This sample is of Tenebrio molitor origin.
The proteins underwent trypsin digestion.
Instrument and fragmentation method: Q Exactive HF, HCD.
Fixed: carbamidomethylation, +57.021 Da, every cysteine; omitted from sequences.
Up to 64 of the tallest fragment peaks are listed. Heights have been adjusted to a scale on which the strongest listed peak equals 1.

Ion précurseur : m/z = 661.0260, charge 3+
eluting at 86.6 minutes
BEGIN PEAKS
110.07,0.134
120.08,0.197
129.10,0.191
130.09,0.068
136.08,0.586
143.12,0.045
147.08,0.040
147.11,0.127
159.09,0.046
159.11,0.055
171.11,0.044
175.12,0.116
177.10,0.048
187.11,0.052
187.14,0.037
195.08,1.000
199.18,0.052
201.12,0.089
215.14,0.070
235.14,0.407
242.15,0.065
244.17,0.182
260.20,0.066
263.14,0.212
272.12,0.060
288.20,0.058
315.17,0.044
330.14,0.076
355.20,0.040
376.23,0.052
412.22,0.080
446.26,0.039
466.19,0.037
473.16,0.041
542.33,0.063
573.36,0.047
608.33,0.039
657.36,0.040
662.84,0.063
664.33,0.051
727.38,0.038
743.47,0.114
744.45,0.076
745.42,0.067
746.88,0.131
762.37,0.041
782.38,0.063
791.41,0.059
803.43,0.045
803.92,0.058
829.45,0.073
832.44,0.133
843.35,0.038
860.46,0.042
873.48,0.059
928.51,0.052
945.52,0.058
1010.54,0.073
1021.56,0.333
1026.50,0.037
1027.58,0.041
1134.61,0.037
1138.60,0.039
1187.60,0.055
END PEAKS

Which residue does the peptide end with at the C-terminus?
Lysine (K).

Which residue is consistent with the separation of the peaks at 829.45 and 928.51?
The gap equals 99.06 and corresponds to valine (V), which has a residue mass of 99.07.

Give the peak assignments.
110.07 = imm(H), 129.10 = y1-H2O, 130.09 = y1-NH3, 136.08 = imm(Y), 147.11 = y1, 235.14 = a2, 244.17 = y2, 263.14 = b2, 355.20 = y3-NH3, 376.23 = b3, 466.19 = int(PAHC), 542.33 = y5, 657.36 = y6, 662.84 = y12++, 664.33 = int(PAHCVV), 746.88 = y14++, 803.43 = y15++, 803.92 = y15++ isotope, 829.45 = y8, 860.46 = b16-H2O++, 928.51 = y9, 1010.54 = y10-NH3, 1027.58 = y10, 1134.61 = b10-H2O, 1187.60 = y11

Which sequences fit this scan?
1) YVILPAHCVVTADGIQPK - 99%

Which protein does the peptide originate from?
Peptidase S1 domain-containing protein (GEV33_012543, A0A8J6L3E9), residues 354 to 371.

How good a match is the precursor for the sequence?
The deviation from the calculated m/z of 661.0240 is +3.0 ppm.

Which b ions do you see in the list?
b2 and b3.

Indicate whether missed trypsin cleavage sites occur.
The peptide contains none.